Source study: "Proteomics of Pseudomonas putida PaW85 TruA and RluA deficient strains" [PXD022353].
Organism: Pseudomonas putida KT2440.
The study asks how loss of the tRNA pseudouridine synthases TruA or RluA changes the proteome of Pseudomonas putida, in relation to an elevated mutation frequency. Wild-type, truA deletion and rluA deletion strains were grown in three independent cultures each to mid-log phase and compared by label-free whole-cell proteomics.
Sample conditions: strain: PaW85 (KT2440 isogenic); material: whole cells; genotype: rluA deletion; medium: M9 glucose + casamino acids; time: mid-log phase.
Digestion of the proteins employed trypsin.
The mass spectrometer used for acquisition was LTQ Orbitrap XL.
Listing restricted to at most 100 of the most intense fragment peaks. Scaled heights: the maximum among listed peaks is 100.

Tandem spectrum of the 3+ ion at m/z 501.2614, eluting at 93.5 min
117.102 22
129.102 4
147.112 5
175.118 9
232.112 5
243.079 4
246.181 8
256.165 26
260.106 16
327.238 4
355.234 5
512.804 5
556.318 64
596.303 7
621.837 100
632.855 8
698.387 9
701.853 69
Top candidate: VC[Carbamidomethyl]MSGLRPANLQR
Conf.: 99%
Modified residues: carbamidomethylation on C2; Calculated mass: 1500.7653 Da; Precursor error: -2.0 ppm; Cleavages seen: 6 of 12; Taxon: Pseudomonas putida; Precursor neutral mass: 1500.762 Da; Residues the ladder does not order: G5-R7, P8-Q12
Assignments: 175.118: y1+; 232.112: a2+; 260.106: b2+; 512.804: y9++; 556.318: y10++; 621.837: y11++; 698.387: y6+; 701.853: y12++